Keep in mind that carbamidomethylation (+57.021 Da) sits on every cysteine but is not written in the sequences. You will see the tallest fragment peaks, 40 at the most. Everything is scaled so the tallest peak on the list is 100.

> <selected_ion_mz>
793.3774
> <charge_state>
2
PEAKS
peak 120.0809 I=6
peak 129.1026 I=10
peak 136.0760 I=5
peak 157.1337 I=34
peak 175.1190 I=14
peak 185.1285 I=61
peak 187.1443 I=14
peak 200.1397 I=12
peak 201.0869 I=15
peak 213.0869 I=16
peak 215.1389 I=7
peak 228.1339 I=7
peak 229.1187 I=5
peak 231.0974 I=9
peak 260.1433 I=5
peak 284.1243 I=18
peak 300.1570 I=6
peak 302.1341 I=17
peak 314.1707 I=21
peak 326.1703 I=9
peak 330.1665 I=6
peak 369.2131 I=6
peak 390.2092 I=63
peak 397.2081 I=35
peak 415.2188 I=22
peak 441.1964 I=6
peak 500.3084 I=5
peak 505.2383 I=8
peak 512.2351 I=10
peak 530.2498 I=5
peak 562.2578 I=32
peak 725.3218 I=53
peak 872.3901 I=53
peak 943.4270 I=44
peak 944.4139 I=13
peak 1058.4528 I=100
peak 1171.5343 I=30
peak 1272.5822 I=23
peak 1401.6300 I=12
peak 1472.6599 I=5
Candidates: {"IAETIDAFYGDSGAR": "almost certain"}
PTMs: none
Monoisotopic mass: 1584.7420 Da
Mass error: -1.1 ppm
Share of listed intensity explained: 89%
Bond coverage: 12 of 14
Species: Verticillium dahliae
Observed mass: 1584.740 Da
Order not fixed by the main ion series: S12-A14
Marked peaks:
ion	m/z
y1	175.1190
y4	390.2092
y5	505.2383
y6	562.2578
y7	725.3218
y8	872.3901
y9	943.4270
y10	1058.4528
y11	1171.5343
y12	1272.5822
y13	1401.6300
y14	1472.6599
b2	185.1285
b3	314.1707
b4	415.2188
b4-H2O	397.2081
a2	157.1337
int(TI-CO)	187.1443
int(AE)	201.0869
int(ET-H2O)	213.0869
int(TI)	215.1389
int(ID)	229.1187
int(ET)	231.0974
int(AET-H2O)	284.1243
int(IDA)	300.1570
int(AET)	302.1341
int(TID)	330.1665
Imm-F	120.0809
Imm-Y	136.0760

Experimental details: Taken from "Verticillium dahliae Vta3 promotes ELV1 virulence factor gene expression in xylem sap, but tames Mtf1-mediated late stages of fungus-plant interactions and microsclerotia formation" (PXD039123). The biological source of the sample is Verticillium dahliae JR2. Sample details: strain: JR2; material: mycelium; medium: potato dextrose medium; time: 5 days growth; extract: GFP-Trap pull-down eluate. Protein digestion was performed with trypsin. For these measurements the instrument was Q Exactive HF. Fragment peaks have been charge-reduced to 1+ wherever their charge could be determined.